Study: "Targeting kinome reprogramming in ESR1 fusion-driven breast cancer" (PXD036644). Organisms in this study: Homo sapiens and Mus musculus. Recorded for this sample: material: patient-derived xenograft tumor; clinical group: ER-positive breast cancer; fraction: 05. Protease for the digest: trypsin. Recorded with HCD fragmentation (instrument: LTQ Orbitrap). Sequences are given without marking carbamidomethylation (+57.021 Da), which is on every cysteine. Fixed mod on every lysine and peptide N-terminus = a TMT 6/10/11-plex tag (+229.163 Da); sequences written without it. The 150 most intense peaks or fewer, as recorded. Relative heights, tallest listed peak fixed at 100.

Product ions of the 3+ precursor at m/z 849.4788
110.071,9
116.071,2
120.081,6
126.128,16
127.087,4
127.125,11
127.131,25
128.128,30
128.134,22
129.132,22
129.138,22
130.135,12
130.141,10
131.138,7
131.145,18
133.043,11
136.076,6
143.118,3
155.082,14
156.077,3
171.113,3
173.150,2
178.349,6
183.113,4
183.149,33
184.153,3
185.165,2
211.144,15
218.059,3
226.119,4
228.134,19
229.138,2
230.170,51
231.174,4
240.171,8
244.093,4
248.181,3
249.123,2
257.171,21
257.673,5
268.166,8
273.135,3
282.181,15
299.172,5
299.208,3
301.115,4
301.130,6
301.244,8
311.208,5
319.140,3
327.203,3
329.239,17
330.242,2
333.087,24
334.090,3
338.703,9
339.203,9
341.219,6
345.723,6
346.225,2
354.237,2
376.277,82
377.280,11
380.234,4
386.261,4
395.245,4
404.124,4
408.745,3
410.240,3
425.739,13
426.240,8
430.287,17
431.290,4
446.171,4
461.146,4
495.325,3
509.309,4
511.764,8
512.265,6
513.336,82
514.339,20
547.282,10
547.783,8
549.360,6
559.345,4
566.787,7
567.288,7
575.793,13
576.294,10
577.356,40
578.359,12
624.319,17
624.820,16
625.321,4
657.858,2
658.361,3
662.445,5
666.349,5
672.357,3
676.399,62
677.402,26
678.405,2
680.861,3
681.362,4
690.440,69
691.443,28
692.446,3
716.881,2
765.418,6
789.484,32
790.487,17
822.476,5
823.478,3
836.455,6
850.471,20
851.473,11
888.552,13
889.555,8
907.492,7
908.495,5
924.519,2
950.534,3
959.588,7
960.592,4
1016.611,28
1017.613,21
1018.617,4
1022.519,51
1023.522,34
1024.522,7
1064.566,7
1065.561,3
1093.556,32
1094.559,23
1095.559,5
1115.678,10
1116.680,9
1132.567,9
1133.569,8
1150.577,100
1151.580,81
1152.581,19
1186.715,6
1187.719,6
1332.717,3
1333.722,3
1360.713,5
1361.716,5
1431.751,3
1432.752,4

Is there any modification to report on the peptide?
No modifications to list.

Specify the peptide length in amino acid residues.
It has 20 residues.

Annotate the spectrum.
376.277: y1
513.336: y2
257.171: y2++
676.399: y3
338.703: y3++
789.484: y4
395.245: y4++
888.552: y5
959.588: y6
1016.611: y7
1115.678: y8
1186.715: y9
329.239: b1
430.287: b2
577.356: b3
690.440: b4
907.492: b6
1022.519: b7
1093.556: b8
1150.577: b9
1360.713: b11
1431.751: b12
495.325: y2-H2O
559.345: b3-H2O
1132.567: b9-H2O
301.244: a1
549.360: a3
662.445: a4
1065.561: a8
1332.717: a11
127.087: internal-GP-CO
143.118: internal-AV-CO
155.082: internal-GP
171.113: internal-AV
183.149: internal-PL-CO
211.144: internal-PL
218.059: internal-CG
226.119: internal-AGP
228.134: internal-AVG
244.093: internal-GDA
249.123: internal-TF
268.166: internal-GPL
273.135: internal-YH-CO
282.181: internal-PLA
299.172: internal-AVGA
301.115: internal-GDAG
301.130: internal-YH
327.203: internal-VGAV
333.087: internal-CGD
339.203: internal-AGPL
341.219: internal-LAVG
404.124: internal-CGDA
446.171: internal-LCGD
509.309: internal-PLAVGA
110.071: Imm-H
120.081: Imm-F
133.043: Imm-C(cam)
136.076: Imm-Y
230.170: tag ion
126.128: reporter
127.125: reporter
127.131: reporter
128.128: reporter
128.134: reporter
129.132: reporter
129.138: reporter
130.135: reporter
130.141: reporter
131.138: reporter
131.145: reporter
184.153: internal-PL-CO M+1
229.138: internal-AVG M+1
231.174: tag ion M+1
257.673: y2++ M+1
330.242: b1 M+1
334.090: internal-CGD M+1
377.280: y1 M+1
431.290: b2 M+1
514.339: y2 M+1
578.359: b3 M+1
677.402: y3 M+1
678.405: y3 M+2
691.443: b4 M+1
692.446: b4 M+2
790.487: y4 M+1
889.555: y5 M+1
908.495: b6 M+1
960.592: y6 M+1
1017.613: y7 M+1
1018.617: y7 M+2
1023.522: b7 M+1
1024.522: b7 M+2
1094.559: b8 M+1
1095.559: b8 M+2
1116.680: y8 M+1
1133.569: b9-H2O M+1
1151.580: b9 M+1
1152.581: b9 M+2
1187.719: y9 M+1
1333.722: a11 M+1
1361.716: b11 M+1
1432.752: b12 M+1

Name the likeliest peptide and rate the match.
VTFLCGDAGPLAVGAVIYHK, probability 99%

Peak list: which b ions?
b1, b2, b3, b4, b6, b7, b8, b9, b11 and b12.

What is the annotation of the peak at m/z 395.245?
m/z 395.245 corresponds to y4++, i.e. the last 4 residues (IYHK), charge 2+.

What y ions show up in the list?
y1, y2, y3, y4, y5, y6, y7, y8 and y9.